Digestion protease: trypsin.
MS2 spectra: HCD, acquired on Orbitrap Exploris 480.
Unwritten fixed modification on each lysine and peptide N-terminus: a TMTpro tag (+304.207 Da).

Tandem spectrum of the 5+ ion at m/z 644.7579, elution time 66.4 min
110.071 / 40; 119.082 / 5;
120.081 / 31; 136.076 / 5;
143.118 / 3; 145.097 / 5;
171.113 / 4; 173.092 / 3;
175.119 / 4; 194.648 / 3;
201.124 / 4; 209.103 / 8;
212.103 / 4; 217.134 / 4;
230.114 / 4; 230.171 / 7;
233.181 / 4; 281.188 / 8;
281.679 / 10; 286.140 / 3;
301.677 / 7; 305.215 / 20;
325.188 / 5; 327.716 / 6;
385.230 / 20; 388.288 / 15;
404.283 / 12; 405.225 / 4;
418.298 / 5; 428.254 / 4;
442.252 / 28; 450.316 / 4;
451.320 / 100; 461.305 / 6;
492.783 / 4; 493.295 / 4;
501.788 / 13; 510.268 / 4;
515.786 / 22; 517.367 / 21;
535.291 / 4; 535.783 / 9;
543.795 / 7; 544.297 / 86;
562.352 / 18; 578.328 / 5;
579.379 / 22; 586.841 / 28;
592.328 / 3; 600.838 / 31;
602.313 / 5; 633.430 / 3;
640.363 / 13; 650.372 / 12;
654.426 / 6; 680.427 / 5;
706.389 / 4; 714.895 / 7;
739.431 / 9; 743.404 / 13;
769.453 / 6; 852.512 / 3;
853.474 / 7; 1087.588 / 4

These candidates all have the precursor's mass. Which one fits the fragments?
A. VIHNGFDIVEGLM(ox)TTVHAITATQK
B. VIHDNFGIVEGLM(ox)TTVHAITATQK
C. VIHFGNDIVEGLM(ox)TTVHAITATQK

Candidate B. Count the b and y ions that match: 14 for A, 18 for B and 14 for C.

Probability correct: 0.99
Fragment matches:
  110.071 H immonium
  120.081 F immonium
  143.118 internal-GI-CO
  145.097 internal-TA-CO
  171.113 internal-GI
  173.092 internal-TA
  201.124 internal-TV
  209.103 internal-HA
  212.103 internal-TQ-H2O
  230.114 internal-TQ
  281.679 y_2-NH3^2+
  286.140 internal-VEG
  305.215 tag ion
  327.716 b_3^2+
  385.230 b_4^2+
  404.283 b_1
  442.252 b_5^2+
  451.320 y_1
  515.786 b_6^2+
  517.367 b_2
  535.291 b_7-H2O^2+
  535.783 b_7-NH3^2+
  544.297 b_7^2+
  562.352 y_2-NH3
  579.379 y_2
  592.328 b_8-NH3^2+
  600.838 b_8^2+
  650.372 b_9^2+
  654.426 b_3
  680.427 y_3
  714.895 b_10^2+
  743.404 b_11^2+
  769.453 b_4
  852.512 y_5
  1087.588 b_7